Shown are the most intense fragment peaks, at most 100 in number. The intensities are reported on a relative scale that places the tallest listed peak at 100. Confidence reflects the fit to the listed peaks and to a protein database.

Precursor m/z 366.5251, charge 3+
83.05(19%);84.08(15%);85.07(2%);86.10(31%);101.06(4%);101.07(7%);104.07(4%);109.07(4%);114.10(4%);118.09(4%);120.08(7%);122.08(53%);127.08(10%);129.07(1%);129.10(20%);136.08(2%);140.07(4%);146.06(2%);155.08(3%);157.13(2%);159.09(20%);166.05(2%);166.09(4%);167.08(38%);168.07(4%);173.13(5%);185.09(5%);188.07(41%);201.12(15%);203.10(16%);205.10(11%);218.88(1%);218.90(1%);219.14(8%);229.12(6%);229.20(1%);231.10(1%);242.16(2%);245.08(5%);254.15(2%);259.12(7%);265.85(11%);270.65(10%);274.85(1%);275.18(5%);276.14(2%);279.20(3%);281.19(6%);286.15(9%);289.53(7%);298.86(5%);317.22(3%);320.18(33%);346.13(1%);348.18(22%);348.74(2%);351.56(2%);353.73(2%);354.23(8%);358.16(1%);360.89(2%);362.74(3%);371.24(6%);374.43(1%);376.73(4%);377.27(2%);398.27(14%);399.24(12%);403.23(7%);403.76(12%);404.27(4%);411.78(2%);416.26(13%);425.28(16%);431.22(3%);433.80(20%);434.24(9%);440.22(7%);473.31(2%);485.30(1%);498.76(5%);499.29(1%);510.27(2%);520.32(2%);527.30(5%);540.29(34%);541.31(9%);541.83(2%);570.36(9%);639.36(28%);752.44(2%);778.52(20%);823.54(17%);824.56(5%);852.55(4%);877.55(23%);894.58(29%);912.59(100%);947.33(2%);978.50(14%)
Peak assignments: y1 +V at 118.09, y3 +RE at 403.23, y4 +H at 540.29, y4(2+) at 270.65, y5 +V at 639.36, y5(2+) at 320.18, y6 +I at 752.44, y6(2+) at 376.73, y7(2+) +D at 434.24, y8(2+) +E at 498.76, b2 +TE at 231.10, b3 +D at 346.13, y2-H2O at 229.12, y8-H2O at 978.50, a2 at 203.10, immonium L/I at 86.10
What it could be:
- TEDIVHREV (almost certain)
Theoretical neutral mass: 1096.5513 Da
Backbone bonds with an ion: 7 of 8
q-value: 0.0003
Organism: Homo sapiens
Observed mass: 1096.553 Da
Order not shown by the fragments: R7-E8

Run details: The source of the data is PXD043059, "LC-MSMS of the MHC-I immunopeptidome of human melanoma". organism=Homo sapiens. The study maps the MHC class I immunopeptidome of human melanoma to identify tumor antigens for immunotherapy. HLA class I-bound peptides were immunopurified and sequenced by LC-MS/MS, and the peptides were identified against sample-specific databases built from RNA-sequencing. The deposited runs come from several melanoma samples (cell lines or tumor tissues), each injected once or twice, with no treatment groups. Experimental condition: extract: MHC class I immunoprecipitated peptides. Measurement was carried out with no protease digestion. MS instrument: orbitrap.